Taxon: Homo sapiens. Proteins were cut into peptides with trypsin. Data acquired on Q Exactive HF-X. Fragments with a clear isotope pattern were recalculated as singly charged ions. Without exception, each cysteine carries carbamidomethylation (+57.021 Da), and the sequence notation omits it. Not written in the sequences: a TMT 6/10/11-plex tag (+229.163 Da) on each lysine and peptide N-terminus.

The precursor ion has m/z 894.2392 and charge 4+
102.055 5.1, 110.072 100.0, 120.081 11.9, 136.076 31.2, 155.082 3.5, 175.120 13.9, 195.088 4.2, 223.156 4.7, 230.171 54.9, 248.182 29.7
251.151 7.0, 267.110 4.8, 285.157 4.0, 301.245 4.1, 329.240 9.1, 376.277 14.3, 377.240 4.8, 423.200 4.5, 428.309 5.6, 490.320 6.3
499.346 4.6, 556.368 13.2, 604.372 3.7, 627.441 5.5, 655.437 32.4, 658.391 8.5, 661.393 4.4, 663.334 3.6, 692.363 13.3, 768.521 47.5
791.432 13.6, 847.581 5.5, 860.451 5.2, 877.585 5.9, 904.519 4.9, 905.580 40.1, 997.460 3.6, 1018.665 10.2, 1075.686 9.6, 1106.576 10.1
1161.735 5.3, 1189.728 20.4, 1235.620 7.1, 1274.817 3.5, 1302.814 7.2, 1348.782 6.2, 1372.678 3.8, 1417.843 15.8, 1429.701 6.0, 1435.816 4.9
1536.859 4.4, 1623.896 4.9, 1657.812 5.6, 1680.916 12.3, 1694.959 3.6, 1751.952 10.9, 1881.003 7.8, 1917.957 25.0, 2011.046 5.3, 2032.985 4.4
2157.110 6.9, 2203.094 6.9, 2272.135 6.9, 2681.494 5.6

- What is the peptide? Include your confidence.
  VVAGVLHLGNIDFEEAGSTSGGCNLKNK, probability 0.99

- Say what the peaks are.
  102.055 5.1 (immonium E), 110.072 100.0 (immonium H), 120.081 11.9 (immonium F), 136.076 31.2 (unknown), 155.082 3.5 (unknown), 175.120 13.9 (unknown), 195.088 4.2 (unknown), 223.156 4.7 (int. LH-CO), 230.171 54.9 (intact tag), 248.182 29.7 (unknown)
251.151 7.0 (int. LH), 267.110 4.8 (unknown), 285.157 4.0 (int. LGN), 301.245 4.1 (a1), 329.240 9.1 (b1), 376.277 14.3 (y1), 377.240 4.8 (unknown), 423.200 4.5 (unknown), 428.309 5.6 (b2), 490.320 6.3 (y2)
499.346 4.6 (b3), 556.368 13.2 (b4), 604.372 3.7 (unknown), 627.441 5.5 (a5), 655.437 32.4 (b5), 658.391 8.5 (unknown), 661.393 4.4 (unknown), 663.334 3.6 (unknown), 692.363 13.3 (unknown), 768.521 47.5 (b6)
791.432 13.6 (unknown), 847.581 5.5 (y3), 860.451 5.2 (unknown), 877.585 5.9 (a7), 904.519 4.9 (unknown), 905.580 40.1 (b7), 997.460 3.6 (unknown), 1018.665 10.2 (b8), 1075.686 9.6 (b9), 1106.576 10.1 (unknown)
1161.735 5.3 (a10), 1189.728 20.4 (b10), 1235.620 7.1 (unknown), 1274.817 3.5 (a11), 1302.814 7.2 (b11), 1348.782 6.2 (y8), 1372.678 3.8 (unknown), 1417.843 15.8 (b12), 1429.701 6.0 (unknown), 1435.816 4.9 (y9)
1536.859 4.4 (y10), 1623.896 4.9 (y11), 1657.812 5.6 (unknown), 1680.916 12.3 (y12), 1694.959 3.6 (unknown), 1751.952 10.9 (y13), 1881.003 7.8 (y14), 1917.957 25.0 (unknown), 2011.046 5.3 (unknown), 2032.985 4.4 (unknown)
2157.110 6.9 (y16), 2203.094 6.9 (unknown), 2272.135 6.9 (y17), 2681.494 5.6 (unknown)